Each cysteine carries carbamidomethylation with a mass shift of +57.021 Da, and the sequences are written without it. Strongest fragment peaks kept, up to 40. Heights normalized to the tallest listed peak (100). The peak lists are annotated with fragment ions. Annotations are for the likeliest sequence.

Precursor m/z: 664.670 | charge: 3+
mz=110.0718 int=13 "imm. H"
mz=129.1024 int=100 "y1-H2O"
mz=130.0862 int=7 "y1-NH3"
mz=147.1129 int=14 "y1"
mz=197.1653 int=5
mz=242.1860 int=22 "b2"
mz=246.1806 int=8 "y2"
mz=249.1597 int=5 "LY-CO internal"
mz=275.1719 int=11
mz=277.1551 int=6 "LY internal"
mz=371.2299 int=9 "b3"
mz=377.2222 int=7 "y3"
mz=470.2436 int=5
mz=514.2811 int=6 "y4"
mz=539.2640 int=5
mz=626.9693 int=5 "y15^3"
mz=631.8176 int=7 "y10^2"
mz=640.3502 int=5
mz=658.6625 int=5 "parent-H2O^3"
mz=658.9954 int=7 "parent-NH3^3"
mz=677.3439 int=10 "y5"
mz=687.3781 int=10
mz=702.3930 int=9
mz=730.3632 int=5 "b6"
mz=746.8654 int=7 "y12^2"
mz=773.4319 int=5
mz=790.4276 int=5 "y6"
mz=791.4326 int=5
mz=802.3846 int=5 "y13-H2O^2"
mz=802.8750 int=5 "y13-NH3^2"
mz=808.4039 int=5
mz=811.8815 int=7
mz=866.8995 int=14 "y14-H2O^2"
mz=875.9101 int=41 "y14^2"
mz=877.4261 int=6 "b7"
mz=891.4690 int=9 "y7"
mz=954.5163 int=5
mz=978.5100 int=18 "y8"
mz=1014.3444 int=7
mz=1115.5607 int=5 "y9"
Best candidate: LKEETEFHSTLYHMVK (very strong)
Modifications: none; Bond coverage: 14 of 15; Source protein: Dynein axonemal intermediate chain 7 (DNAI7, Q6TDU7); Measured neutral mass: 1990.988 Da; Order taken from the database: T5-E6

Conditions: Sample from Homo sapiens. Precursors were fragmented using HCD.